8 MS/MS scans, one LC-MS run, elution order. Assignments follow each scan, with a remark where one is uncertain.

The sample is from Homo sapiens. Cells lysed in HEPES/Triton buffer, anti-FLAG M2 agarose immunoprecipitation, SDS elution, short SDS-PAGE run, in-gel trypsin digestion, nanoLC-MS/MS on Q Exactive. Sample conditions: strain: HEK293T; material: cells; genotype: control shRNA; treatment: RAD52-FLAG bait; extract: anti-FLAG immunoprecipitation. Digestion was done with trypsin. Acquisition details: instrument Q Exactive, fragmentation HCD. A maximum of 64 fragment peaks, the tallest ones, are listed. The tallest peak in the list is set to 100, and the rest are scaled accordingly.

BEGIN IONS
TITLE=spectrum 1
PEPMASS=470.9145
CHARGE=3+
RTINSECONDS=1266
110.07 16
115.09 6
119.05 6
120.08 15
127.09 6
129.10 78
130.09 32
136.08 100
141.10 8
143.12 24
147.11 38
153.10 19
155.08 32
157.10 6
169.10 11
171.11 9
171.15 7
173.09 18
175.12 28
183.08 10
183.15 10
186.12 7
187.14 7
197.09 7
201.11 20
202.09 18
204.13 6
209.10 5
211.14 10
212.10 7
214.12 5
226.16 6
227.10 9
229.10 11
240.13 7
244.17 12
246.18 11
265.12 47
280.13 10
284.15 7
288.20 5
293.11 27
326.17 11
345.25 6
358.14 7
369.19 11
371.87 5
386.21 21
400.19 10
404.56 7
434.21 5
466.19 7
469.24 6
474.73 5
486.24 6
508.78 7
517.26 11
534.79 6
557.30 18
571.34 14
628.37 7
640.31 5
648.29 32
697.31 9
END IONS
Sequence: EAPPM(cam)EKPEVVK
ID confidence: 35%
Lower-ranked matches: EAPPMEK(cam)PEVVK, probability 20%; EAPPME(cam)KPEVVK, probability 15%
Peak labels under the best match:
ion	m/z
y1	147.11
y2	246.18
y3	345.25
y5	571.34
y8++	508.78
y9++	557.30
y9+++	371.87
y1-H2O	129.10
y1-NH3	130.09
b2-H2O	183.08
b3-H2O	280.13
a2	173.09

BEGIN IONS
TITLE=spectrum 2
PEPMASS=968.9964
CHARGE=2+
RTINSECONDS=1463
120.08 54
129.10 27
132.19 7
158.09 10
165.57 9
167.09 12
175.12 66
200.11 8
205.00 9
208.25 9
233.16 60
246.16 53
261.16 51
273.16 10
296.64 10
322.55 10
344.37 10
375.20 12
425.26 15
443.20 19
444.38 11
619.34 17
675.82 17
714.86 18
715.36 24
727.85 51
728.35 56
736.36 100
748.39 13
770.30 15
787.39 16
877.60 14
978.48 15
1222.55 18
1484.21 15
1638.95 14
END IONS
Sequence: IFVGGIKEDTEEH(cam)HLR
ID confidence: 35%
Lower-ranked matches: LFVGGIKEDTEEH(cam)HLR, probability 35%
Peak labels under the best match:
ion	m/z
y1	175.12
y3	425.26
y4	619.34
y5	748.39
y7	978.48
y9	1222.55
y10++	675.82
b2	261.16
y1-NH3	158.09
a2	233.16
F immonium	120.08

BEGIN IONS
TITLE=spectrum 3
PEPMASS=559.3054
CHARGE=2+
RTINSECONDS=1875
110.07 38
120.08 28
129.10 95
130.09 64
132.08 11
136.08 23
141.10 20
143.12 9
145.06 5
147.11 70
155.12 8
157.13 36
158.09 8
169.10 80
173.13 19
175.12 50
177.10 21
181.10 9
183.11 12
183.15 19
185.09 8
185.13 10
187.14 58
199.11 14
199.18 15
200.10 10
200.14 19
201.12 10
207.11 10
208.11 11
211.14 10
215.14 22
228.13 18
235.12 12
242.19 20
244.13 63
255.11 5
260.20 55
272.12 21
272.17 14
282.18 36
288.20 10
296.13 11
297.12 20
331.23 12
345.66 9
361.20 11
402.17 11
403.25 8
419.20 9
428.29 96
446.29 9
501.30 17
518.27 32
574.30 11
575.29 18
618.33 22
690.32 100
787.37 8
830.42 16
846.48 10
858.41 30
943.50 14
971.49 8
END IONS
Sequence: (cam)-DVFRDPALK
ID confidence: 65%
Lower-ranked matches: D(cam)VFRDPALK, probability 5%
Peak labels under the best match:
ion	m/z
y1	147.11
y2	260.20
y3	331.23
y4	428.29
y7	846.48
b2	272.12
b4	575.29
b5	690.32
b5++	345.66
b6	787.37
b7	858.41
b8	971.49
y1-H2O	129.10
y1-NH3	130.09
y2-H2O	242.19
a1	145.06
a2	244.13
a7	830.42
a8	943.50
int PAL	282.18
int VFR	403.25
int FRD	419.20
int VFRD	518.27
F immonium	120.08

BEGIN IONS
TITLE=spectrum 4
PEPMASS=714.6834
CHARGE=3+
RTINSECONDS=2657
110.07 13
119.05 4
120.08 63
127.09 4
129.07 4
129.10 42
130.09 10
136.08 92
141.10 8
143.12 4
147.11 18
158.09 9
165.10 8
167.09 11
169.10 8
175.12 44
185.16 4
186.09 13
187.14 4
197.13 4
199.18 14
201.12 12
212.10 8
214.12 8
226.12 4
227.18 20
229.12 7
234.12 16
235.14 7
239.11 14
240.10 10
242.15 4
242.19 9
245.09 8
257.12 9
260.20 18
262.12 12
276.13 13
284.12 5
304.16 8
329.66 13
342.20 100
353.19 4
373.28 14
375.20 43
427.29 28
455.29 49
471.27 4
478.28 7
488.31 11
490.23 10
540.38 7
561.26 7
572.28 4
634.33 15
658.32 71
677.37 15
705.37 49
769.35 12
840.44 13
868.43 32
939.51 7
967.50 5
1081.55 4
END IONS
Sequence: (cam)-RSLGYAYVNFQQPADAER
ID confidence: 70%
Peak labels:
ion	m/z
y1	175.12
y2	304.16
y3	375.20
y4	490.23
y5	561.26
y6	658.32
y6++	329.66
b4	471.27
b5	634.33
b6	705.37
b6++	353.19
b7	868.43
b8	967.50
b9	1081.55
y1-NH3	158.09
y7-NH3	769.35
a6	677.37
a7	840.44
a8	939.51
int PA-CO	141.10
int PA	169.10
int SL	201.12
int VN	214.12
int QP	226.12
int NF-CO	234.12
int QQ	257.12
int NF	262.12
int FQ	276.13
int PAD	284.12
F immonium	120.08
Y immonium	136.08

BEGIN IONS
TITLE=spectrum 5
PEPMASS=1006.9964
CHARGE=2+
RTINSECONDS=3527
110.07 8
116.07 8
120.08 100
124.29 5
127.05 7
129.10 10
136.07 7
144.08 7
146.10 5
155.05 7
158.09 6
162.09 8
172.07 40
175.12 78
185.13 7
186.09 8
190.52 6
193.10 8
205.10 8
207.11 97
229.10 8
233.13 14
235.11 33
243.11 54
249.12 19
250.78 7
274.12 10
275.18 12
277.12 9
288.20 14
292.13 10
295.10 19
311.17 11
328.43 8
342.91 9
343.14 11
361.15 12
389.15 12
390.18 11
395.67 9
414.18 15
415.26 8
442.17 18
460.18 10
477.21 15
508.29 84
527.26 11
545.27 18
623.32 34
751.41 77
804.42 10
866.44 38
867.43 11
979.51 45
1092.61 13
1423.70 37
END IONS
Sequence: SFGNALGNC(cam)ILDKD(cam)YLR
ID confidence: 30%
Peak labels:
ion	m/z
y1	175.12
y2	288.20
y4	623.32
y5	751.41
y6	866.44
y7	979.51
y8	1092.61
y11	1423.70
y13++	804.42
b2	235.11
b3	292.13
b5	477.21
y1-NH3	158.09
b3-H2O	274.12
b4-NH3	389.15
b5-NH3	460.18
a2	207.11
int GN	172.07
int AL	185.13
int NA	186.09
int FG	205.10
int GNA	243.11
int FGNA	390.18
F immonium	120.08
Y immonium	136.07

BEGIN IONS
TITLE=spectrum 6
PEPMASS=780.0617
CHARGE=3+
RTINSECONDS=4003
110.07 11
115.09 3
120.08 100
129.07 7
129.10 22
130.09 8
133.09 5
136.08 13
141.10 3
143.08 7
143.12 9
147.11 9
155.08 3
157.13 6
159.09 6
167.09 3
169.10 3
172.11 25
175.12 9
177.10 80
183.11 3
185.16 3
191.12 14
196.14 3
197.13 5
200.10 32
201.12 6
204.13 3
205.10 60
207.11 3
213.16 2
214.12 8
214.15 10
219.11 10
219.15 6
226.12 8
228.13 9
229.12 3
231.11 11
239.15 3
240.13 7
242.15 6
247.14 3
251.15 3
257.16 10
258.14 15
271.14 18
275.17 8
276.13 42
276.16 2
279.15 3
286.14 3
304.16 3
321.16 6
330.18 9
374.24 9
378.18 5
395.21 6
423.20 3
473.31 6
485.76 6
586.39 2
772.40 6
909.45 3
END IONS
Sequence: no confident match

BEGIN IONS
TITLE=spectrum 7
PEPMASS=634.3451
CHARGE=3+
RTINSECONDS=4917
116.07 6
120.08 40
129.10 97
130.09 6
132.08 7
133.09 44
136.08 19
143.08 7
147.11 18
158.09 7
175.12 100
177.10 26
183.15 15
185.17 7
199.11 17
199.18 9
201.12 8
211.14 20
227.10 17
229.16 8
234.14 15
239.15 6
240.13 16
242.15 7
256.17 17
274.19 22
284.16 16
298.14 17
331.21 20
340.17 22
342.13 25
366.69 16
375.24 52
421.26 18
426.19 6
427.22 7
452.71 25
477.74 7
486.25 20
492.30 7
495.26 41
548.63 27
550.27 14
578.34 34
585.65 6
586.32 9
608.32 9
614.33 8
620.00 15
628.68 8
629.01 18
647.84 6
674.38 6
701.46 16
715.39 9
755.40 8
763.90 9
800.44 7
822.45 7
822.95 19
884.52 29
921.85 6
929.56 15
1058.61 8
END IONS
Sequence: KEGGLGPLNIPLLADVTR + a calcium ion in place of two protons (+37.947 Da) (site open)
ID confidence: 30%
Peak labels:
ion	m/z
y1	175.12
y3	375.24
y6	674.38
y8	884.52
b9++	452.71
b12++	614.33
b15++	763.90
y1-NH3	158.09
b15-NH3++	755.40
precursor-NH3+++	628.68

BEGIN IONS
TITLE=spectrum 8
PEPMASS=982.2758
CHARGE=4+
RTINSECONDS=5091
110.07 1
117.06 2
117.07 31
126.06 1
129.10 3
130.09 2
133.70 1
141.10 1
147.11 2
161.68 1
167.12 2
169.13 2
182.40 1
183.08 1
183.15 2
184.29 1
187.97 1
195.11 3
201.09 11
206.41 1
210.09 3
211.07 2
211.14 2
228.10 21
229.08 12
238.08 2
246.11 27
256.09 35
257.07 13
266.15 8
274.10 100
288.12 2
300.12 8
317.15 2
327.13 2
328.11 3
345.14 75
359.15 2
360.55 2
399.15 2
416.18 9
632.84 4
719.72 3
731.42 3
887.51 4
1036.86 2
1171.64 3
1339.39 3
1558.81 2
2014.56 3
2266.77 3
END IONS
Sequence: (cam)-SEAAPPAPPVTHSTPVTVSEPLLEKDFLAGVTQELIK
ID confidence: 35%
Peak labels:
ion	m/z
y1	147.11
y8	887.51
b2	274.10
b3	345.14
b4	416.18
y1-H2O	129.10
y1-NH3	130.09
b2-H2O	256.09
b3-H2O	327.13
a1	117.07
a2	246.11
a3	317.15
int PP-CO	167.12
int EA-H2O	183.08
int PL-CO	183.15
int PP	195.11
int EA	201.09
int PL	211.14
int APP	266.15
int TQE	359.15
H immonium	110.07